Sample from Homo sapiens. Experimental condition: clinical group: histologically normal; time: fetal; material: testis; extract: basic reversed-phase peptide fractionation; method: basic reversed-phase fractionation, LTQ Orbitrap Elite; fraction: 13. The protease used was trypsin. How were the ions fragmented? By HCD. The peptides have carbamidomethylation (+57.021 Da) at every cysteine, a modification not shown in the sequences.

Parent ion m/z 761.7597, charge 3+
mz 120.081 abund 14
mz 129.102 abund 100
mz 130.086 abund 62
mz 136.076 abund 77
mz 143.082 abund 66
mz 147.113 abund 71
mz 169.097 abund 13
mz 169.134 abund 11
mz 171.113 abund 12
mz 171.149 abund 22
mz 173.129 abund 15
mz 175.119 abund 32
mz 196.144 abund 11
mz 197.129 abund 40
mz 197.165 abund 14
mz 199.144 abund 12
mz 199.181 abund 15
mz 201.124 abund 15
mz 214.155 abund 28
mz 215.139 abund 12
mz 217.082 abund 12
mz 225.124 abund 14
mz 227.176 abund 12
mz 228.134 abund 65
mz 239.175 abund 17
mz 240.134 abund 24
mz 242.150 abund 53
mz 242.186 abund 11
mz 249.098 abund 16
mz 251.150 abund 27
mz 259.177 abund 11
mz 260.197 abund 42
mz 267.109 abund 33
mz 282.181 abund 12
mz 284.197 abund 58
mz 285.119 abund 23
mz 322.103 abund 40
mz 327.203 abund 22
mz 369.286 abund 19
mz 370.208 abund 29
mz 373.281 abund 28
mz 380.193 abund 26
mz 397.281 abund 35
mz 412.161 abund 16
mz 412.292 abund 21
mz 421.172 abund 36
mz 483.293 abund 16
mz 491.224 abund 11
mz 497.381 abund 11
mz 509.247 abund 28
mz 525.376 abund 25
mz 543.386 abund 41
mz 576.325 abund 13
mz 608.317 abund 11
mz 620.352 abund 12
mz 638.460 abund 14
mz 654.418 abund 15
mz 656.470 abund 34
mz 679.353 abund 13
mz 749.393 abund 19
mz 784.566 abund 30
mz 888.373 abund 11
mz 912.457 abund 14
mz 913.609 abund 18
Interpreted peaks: 147.113 = y1 +K; 260.197 = y2 +I; 373.281 = y3 +L; 543.386 = y5 +GI; 656.470 = y6 +L; 784.566 = y7 +K; 913.609 = y8 +E; 143.082 = b1 +[+43.0058]-V; 242.150 = b2 +V; 370.208 = b3 +Q; 483.293 = b4 +L; 620.352 = b5 +H; 749.393 = b6 +E; 912.457 = b7 +Y; 129.102 = y1-18; 130.086 = y1-17; 242.186 = y2-18; 214.155 = a2; 284.197 = int(LGI); 380.193 = int(LHE); 397.281 = int(LGIL); 412.292 = int(KLGI); 136.076 = Imm-Y
Ranking:
* [+43.0058]-VVQLHEYSEELEKLGILIK - confident, 99%
PTMs: carbamylation on the N-terminus; Formula: C104H171N25O32; Calculated monoisotopic mass: 2282.2522 Da; Explained intensity: 53%; Source protein: Structural maintenance of chromosomes protein 1A (SMC1A, Q14683); Position in protein: 111-129; Protein's organism: Homo sapiens; Observed mass: 2282.257 Da